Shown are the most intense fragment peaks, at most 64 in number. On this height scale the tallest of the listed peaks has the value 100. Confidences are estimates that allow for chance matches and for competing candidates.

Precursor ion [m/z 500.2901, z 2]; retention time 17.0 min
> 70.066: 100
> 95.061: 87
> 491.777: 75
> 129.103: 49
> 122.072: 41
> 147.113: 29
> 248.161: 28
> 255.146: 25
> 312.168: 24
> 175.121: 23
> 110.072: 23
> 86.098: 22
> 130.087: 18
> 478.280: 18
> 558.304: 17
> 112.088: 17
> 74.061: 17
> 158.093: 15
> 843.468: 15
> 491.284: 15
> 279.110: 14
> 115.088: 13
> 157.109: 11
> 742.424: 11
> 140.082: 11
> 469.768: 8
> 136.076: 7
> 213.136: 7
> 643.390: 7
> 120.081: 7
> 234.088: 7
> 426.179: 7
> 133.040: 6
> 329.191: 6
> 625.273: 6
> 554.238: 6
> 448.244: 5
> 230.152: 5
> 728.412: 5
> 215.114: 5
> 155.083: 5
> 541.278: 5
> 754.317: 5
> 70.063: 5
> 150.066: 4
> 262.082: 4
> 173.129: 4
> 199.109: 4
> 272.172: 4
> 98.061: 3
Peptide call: RTTAQLGPR, 99%
Formula: C41H74N16O13; Theoretical neutral mass: 998.5621 Da; Error: +3.5 ppm; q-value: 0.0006; Protein: Heat shock protein 75 kDa, mitochondrial (TRAP1, Q12931); Residues: 38-46; Taxon: Homo sapiens; Measured neutral mass: 998.566 Da
Fragment assignments: 175.12 = y1 +R, 272.17 = y2 +P, 329.19 = y3 +G, 742.42 = y7, 843.47 = y8 +T, 558.30 = b5, 728.41 = b7 +LG, 157.11 = y1-H2O, 158.09 = y1-NH3, 255.15 = y2-NH3, 312.17 = y3-NH3, 541.28 = b5-NH3, 491.28 = precursor-H2O²⁺, 491.78 = precursor-NH3²⁺, 155.08 = int(GP), 70.07 = imm(P), 74.06 = imm(T), 86.10 = imm(L/I), 112.09 = imm(R-NH3)

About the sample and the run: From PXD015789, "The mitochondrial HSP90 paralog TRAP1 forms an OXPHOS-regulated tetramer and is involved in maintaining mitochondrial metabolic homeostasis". Species sampled: Homo sapiens. Recorded for this sample: strain: HEK293T; material: mitochondrial lysate pull-down; treatment: bait: TRAP1 wild type. Proteins were subjected to digestion with trypsin. Spectra from Q Exactive, fragmentation method HCD.